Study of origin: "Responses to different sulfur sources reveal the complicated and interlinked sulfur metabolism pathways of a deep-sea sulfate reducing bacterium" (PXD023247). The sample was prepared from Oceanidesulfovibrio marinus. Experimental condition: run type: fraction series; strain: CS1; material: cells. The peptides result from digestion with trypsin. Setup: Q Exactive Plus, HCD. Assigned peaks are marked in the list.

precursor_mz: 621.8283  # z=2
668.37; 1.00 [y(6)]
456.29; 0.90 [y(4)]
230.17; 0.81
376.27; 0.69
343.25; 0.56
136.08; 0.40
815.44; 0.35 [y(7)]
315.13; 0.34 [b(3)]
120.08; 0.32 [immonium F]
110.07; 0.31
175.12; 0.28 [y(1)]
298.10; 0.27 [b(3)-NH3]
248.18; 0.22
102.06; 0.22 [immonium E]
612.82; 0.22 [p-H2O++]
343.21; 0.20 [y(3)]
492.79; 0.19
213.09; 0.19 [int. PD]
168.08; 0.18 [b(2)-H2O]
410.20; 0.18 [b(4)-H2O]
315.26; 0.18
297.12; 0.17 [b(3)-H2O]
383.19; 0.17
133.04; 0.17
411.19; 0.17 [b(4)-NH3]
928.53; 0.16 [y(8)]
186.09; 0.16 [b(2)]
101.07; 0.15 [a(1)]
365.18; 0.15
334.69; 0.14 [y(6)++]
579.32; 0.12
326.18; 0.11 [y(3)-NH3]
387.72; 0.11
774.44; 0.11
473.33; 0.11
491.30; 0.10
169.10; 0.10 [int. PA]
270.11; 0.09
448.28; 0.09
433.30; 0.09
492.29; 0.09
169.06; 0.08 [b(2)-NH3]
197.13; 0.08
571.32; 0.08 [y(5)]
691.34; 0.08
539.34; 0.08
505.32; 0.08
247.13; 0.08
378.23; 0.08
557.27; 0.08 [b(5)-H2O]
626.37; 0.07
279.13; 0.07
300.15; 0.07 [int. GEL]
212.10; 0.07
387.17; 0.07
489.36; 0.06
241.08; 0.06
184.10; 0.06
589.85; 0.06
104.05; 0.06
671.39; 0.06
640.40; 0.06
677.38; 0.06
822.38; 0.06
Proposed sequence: QGELFPDLPAR, 0.99
Formula: C56H87N15O17 | Precursor mass error: +1.3 ppm | Intensity explained: 50% | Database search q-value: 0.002 | Neutral mass: 1241.642 Da | Residues the ladder does not order: Q1-G2, P9-A10